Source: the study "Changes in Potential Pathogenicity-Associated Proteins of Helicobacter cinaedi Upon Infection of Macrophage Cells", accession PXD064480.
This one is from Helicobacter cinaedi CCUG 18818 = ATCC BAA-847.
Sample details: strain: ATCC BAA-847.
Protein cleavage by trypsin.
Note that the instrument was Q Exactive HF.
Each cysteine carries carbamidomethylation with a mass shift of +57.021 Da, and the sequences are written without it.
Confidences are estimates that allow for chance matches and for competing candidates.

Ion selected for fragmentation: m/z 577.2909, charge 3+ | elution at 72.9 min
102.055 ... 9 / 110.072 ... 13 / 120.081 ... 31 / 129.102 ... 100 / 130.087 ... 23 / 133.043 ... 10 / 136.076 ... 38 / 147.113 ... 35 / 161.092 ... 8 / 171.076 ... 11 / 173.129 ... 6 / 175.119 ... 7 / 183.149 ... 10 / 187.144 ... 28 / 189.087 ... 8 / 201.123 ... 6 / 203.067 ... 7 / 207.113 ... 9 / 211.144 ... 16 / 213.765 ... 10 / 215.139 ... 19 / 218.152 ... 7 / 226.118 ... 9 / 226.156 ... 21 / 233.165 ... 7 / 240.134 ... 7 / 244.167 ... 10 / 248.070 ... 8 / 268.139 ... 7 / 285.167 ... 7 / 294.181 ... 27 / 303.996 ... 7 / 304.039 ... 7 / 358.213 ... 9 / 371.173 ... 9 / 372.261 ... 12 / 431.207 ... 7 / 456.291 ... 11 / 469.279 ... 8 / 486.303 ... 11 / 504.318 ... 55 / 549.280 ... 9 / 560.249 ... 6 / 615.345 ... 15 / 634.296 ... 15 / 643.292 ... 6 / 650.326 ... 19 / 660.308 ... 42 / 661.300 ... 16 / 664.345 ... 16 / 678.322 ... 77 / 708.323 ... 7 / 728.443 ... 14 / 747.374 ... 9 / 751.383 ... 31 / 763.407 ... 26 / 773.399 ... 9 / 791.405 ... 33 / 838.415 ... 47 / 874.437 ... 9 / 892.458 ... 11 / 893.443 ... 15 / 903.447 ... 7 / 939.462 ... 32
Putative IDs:
1. QRYETLTSSCPLFK | 99%
Chemical formula: C76H120N20O24S
Calculated monoisotopic mass: 1728.8505 Da
Matched intensity: 76%
Backbone bonds with an ion: 9 of 13
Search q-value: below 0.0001
Protein match: Probable malate:quinone oxidoreductase (mqo, A0AAI8QH39)
Protein positions: 127-140
Observed mass: 1728.851 Da
Labelled peaks: 129.102 (y1-H2O) | 678.322 (b5) | 504.318 (y4) | 838.415 (y7) | 660.308 (b5-H2O) | 136.076 (imm. Y) | 147.113 (y1) | 791.405 (b6) | 939.462 (y8) | 120.081 (imm. F) | 751.383 (y6) | 187.144 (TL-CO internal) | 294.181 (y2) | 763.407 (a6) | 130.087 (y1-NH3) | 650.326 (a5) | 215.139 (TL internal) | 664.345 (y5) | 661.300 (b5-NH3) | 211.144 (PL internal) | 892.458 (b7) | 171.076 (TS-H2O internal) | 183.149 (PL-CO internal) | 133.043 (imm. C(cam)) | 358.213 (PLF internal) | 874.437 (b7-H2O) | 102.055 (imm. E) | 371.173 (CPL internal) | 773.399 (b6-H2O) | 161.092 (TS-CO internal) | 189.087 (TS internal) | 248.070 (SC internal) | 268.139 (b2-NH3) | 431.207 (b3-NH3) | 285.167 (b2) | 560.249 (b4-NH3)